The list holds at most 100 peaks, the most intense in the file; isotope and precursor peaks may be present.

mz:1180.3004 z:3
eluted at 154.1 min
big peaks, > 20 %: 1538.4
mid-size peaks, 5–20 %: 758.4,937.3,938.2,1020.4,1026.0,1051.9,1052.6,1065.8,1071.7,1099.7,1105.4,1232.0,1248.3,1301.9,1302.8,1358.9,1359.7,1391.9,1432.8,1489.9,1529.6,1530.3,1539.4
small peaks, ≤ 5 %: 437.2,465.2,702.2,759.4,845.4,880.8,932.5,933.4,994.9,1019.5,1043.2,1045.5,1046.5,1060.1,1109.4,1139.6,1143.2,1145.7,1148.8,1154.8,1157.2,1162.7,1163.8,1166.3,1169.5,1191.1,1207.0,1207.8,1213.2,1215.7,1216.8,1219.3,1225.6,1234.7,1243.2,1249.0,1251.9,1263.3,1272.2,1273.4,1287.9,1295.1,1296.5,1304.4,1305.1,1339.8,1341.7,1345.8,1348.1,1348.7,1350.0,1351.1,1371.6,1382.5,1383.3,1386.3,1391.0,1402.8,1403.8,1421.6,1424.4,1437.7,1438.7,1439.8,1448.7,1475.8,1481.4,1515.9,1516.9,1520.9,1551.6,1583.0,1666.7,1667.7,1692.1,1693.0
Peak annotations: 758.4: y7 | 845.4: y8 +S | 932.5: y9 +S | 1045.5: y10 +L | 1402.8: y11 +K[TMT6plex] | 1051.9: y17++ | 1273.4: y21++ | 1358.9: y23++ +NG | 1026.0: y26+++ +PNF | 1105.4: y28+++ +TH | 465.2: b4 | 1437.7: b13 | 1666.7: b15 +ND | 937.3: b8 or y15++ | 759.4: y7 13C | 1403.8: y11 13C | 1438.7: b13 13C | 1667.7: b15 13C
Best candidate: IITHPNFNGNTLDNDIMLIK[TMT6plex]LSSPATLNSR 99%
Calculated monoisotopic mass: 3537.8816 Da; Share of listed intensity explained: 22%; Bonds covered: 11 of 29; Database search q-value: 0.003; Precursor neutral mass: 3537.879 Da

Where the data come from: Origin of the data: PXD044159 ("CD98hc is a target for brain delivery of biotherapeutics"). Material from Homo sapiens was analysed. Protease used: trypsin. Run on Orbitrap Fusion, fragmented with CID. Expect fragment mass errors of up to 0.5 m/z.